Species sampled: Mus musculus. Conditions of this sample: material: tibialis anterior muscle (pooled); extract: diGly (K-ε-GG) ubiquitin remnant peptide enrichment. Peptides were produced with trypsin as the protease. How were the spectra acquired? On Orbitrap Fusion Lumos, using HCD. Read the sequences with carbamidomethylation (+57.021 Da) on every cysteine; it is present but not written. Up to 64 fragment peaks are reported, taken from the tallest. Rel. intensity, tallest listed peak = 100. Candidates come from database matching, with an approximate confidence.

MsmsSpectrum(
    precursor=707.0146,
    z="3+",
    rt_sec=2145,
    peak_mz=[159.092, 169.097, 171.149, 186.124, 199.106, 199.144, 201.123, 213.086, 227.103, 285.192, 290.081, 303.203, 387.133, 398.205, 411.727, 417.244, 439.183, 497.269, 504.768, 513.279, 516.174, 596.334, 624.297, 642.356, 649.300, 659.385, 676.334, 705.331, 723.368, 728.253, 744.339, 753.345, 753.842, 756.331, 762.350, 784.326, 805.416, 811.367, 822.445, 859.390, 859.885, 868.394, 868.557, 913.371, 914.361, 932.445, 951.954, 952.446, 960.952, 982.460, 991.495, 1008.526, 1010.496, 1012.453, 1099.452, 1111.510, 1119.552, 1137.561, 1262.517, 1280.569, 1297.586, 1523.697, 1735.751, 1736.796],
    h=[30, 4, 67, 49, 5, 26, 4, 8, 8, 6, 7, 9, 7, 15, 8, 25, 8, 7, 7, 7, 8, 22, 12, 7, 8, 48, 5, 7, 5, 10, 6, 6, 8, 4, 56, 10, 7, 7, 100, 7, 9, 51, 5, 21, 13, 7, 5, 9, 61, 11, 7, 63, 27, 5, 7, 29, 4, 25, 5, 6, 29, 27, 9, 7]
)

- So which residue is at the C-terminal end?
  Residue: lysine (K).

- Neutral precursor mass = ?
  2118.022 Da [(m/z − 1.00728) × 3].

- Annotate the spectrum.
  imm. W 159.092, a2+ 171.149, internal GK 186.124, internal PE-CO 199.106, b2+ 199.144, internal PD 213.086, internal PE 227.103, y3-H2O+ 285.192, internal EC 290.081, y3+ 303.203, internal PEC 387.133, internal GKPD 398.205, b8++ 411.727, y4+ 417.244, internal PDPE 439.183, y7++ 504.768, internal K[GG]NGV 513.279, internal PECE 516.174, b6+ 596.334, y5-NH3+ 642.356, b11++ 649.300, y5+ 659.385, internal PDPECE 728.253, y11-H2O++ 753.345, y11-NH3++ 753.842, y11++ 762.350, b8-NH3+ 805.416, y12-NH3++ 811.367, b8+ 822.445, y13-H2O++ 859.390, y13-NH3++ 859.885, y13++ 868.394, y14++ 932.445, y15-H2O++ 951.954, y15-NH3++ 952.446, y15++ 960.952, b9+ 982.460, y7-NH3+ 991.495, y7+ 1008.526, y16++ 1010.496, b10+ 1111.510, y8-H2O+ 1119.552, y8+ 1137.561, b11-NH3+ 1280.569, b11+ 1297.586, y11+ 1523.697, y13+ 1735.751

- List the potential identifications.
  VVGKPDPECEWYK[GG]NGVK (prob. 99%)